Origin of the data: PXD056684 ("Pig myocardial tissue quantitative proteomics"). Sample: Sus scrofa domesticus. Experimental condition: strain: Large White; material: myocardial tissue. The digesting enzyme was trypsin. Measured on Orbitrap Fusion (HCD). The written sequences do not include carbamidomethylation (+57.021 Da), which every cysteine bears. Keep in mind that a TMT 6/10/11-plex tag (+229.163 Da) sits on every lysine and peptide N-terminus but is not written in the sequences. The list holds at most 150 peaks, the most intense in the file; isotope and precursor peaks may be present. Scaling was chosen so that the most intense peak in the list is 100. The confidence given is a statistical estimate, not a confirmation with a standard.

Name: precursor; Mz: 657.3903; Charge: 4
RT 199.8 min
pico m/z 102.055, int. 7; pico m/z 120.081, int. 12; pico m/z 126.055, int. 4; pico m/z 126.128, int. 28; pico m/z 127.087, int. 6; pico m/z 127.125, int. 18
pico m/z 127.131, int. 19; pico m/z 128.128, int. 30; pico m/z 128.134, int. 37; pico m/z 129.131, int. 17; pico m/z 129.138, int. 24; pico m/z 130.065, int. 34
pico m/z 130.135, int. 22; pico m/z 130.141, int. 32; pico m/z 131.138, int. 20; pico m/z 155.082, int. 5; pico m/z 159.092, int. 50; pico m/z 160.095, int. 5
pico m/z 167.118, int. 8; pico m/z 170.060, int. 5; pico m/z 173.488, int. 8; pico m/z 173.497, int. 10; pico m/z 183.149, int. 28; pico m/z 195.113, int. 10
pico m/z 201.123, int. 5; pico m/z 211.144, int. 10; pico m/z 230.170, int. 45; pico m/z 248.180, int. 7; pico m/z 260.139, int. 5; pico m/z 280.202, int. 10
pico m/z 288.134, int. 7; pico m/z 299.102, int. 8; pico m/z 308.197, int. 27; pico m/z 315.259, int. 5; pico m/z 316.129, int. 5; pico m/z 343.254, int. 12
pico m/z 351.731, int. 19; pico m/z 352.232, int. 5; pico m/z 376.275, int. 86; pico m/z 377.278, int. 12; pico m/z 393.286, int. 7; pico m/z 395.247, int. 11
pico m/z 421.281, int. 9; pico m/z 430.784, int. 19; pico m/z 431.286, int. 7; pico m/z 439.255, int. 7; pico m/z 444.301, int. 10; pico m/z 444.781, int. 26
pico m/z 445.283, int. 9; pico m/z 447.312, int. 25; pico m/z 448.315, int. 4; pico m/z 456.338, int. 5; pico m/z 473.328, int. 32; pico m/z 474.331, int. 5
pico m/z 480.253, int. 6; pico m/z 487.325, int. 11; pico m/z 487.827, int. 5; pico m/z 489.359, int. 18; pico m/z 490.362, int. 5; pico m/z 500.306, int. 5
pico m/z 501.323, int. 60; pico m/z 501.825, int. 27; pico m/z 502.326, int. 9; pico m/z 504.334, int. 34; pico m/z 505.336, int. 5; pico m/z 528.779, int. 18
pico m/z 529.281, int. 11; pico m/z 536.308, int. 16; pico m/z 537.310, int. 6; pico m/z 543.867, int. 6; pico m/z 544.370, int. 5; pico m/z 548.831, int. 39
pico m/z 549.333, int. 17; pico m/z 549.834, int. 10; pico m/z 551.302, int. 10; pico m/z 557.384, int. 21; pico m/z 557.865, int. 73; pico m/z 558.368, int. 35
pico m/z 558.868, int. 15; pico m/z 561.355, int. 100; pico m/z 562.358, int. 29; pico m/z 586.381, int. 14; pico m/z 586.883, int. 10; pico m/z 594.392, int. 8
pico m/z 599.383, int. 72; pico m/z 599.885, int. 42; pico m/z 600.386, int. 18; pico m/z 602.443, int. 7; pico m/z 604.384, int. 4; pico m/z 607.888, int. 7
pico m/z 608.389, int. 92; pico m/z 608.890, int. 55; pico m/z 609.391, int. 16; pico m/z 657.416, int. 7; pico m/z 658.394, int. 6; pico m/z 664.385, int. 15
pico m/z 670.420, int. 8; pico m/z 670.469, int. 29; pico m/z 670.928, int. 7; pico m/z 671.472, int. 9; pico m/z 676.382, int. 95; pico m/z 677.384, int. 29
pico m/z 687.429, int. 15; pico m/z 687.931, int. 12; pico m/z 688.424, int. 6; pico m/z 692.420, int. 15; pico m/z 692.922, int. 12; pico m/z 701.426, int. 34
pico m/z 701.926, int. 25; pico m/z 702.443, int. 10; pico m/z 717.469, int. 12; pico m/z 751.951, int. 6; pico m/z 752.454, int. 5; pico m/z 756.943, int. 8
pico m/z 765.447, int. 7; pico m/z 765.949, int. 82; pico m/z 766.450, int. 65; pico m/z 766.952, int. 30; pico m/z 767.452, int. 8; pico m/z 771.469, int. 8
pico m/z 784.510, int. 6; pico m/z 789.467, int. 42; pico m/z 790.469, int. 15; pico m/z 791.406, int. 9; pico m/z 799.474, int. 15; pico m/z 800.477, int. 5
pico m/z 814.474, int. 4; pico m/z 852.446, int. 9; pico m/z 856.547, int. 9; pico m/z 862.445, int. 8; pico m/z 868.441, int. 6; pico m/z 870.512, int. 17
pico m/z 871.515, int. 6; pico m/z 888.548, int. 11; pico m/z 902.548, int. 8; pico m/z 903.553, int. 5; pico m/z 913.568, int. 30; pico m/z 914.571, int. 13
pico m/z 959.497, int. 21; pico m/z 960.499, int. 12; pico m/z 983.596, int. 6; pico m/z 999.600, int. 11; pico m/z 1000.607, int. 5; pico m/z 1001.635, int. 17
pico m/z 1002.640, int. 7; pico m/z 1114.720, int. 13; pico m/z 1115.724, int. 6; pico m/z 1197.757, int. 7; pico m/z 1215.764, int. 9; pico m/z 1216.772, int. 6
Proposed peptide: KDSVLLTWEPPIIDGGAK - 0.99
Theoretical neutral mass: 2625.5350 Da; Matched intensity: 74%; Bond coverage: 16 of 17; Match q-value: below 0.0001; Neutral mass: 2625.532 Da
Fragment matches:
- immonium E, 102.055
- tag reporter, 126.128
- tag reporter, 127.125
- tag reporter, 127.131
- tag reporter, 128.128
- tag reporter, 128.134
- tag reporter, 129.131
- tag reporter, 129.138
- tag reporter, 130.135
- tag reporter, 130.141
- tag reporter, 131.138
- immonium W, 159.092
- immonium W isotope, 160.095
- internal-PP-28, 167.118
- internal-PI-28, 183.149
- internal-PP, 195.113
- internal-PI, 211.144
- tag ion, 230.170
- internal-TW-28, 260.139
- internal-TW, 288.134
- internal-PPI, 308.197
- internal-WE, 316.129
- b2^2+, 351.731
- b2^2+ isotope, 352.232
- y1, 376.275
- y1 isotope, 377.278
- b3^2+, 395.247
- internal-PPII, 421.281
- internal-PIID, 439.255
- b4^2+, 444.781
- b4^2+ isotope, 445.283
- y2, 447.312
- y2 isotope, 448.315
- y8^2+, 500.306
- b5^2+, 501.323
- b5^2+ isotope, 501.825
- b5^2+ 2nd isotope, 502.326
- y3, 504.334
- y3 isotope, 505.336
- internal-PPIID, 536.308
- internal-PPIID isotope, 537.310
- y9^2+, 548.831
- y9^2+ isotope, 549.333
- y9^2+ 2nd isotope, 549.834
- b6^2+, 557.865
- b6^2+ isotope, 558.368
- b6^2+ 2nd isotope, 558.868
- y4, 561.355
- y4 isotope, 562.358
- b7-18^2+, 599.383
- b7-18^2+ isotope, 599.885
- b7-18^2+ 2nd isotope, 600.386
- b7^2+, 608.389
- b7^2+ isotope, 608.890
- b7^2+ 2nd isotope, 609.391
- y5, 676.382
- y5 isotope, 677.384
- b8-18^2+, 692.420
- b8-18^2+ isotope, 692.922
- b8^2+, 701.426
- b8^2+ isotope, 701.926
- b9-18^2+, 756.943
- b9^2+, 765.949
- b9^2+ isotope, 766.450
- b9^2+ 2nd isotope, 766.952
- b9^2+ 3rd isotope, 767.452
- b3-18, 771.469
- y6, 789.467
- y6 isotope, 790.469
- b10^2+, 814.474
- b4, 888.548
- y7, 902.548
- y7 isotope, 903.553
- y8, 999.600
- y8 isotope, 1000.607
- b5, 1001.635
- b5 isotope, 1002.640
- b6, 1114.720
- b6 isotope, 1115.724
- b7-18, 1197.757
- b7, 1215.764
- b7 isotope, 1216.772